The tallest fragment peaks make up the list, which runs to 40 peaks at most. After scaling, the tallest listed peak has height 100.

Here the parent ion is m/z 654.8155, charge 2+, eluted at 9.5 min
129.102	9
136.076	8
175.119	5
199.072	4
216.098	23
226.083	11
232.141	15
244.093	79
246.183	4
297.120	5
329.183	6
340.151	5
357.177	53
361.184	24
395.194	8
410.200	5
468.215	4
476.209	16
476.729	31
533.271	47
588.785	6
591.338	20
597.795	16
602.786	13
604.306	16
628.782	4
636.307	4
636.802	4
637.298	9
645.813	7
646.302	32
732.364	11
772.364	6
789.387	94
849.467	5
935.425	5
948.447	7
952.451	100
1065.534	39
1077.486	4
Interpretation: NELYGQKDEGR [0.99]
Backbone bonds with an ion: 10 of 10 | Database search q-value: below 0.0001 | Protein match: 2-hydroxyglutaryl-CoA dehydratase (Component D) related protein (MMP0346, Q6M0C5) | Species: Methanococcus maripaludis | Order not shown by the fragments: none
Annotated peaks:
129.102	9 = ?
136.076	8 = immonium Y
175.119	5 = y1
199.072	4 = ?
216.098	23 = a2
226.083	11 = b2-H2O
232.141	15 = y2
244.093	79 = b2
246.183	4 = ?
297.120	5 = ?
329.183	6 = a3
340.151	5 = b3-NH3
357.177	53 = b3
361.184	24 = y3
395.194	8 = y7 2+
410.200	5 = ?
468.215	4 = y8-NH3 2+
476.209	16 = y4
476.729	31 = y8 2+
533.271	47 = y9 2+
588.785	6 = y10-H2O 2+
591.338	20 = ?
597.795	16 = y10 2+
602.786	13 = ?
604.306	16 = y5
628.782	4 = ?
636.307	4 = ?
636.802	4 = ?
637.298	9 = ?
645.813	7 = precursor-H2O 2+
646.302	32 = precursor-NH3 2+
732.364	11 = y6
772.364	6 = y7-NH3
789.387	94 = y7
849.467	5 = ?
935.425	5 = y8-NH3
948.447	7 = b8
952.451	100 = y8
1065.534	39 = y9
1077.486	4 = b9

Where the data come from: Organisms in this study: Nitratidesulfovibrio vulgaris str. Hildenborough and Methanococcus maripaludis S2. The sample: treatment: monoculture; material: whole cells; medium: CCMA medium, anaerobic, 37 °C; time: stationary phase. Proteins were proteolysed with trypsin. Instrument: Orbitrap Exploris 480 (fragmentation by HCD).